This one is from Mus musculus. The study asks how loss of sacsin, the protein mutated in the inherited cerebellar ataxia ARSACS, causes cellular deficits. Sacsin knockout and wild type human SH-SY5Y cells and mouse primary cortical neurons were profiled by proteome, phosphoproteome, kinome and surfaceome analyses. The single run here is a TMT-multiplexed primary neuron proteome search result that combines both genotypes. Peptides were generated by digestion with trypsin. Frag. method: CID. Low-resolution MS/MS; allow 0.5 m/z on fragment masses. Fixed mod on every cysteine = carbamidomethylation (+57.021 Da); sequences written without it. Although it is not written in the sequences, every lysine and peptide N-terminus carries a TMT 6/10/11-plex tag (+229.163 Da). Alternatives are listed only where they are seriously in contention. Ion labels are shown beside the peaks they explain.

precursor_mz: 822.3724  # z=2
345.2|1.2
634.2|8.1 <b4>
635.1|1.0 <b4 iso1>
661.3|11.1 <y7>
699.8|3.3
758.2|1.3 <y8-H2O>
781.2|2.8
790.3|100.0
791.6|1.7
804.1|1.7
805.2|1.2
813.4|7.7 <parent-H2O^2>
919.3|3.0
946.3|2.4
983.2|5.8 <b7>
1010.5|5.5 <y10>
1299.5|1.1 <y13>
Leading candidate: DSSDSM(+15.99)DTGAGSIR
Reliability: 0.60
Close rivals: n/a
Neutral mass: 1642.730 Da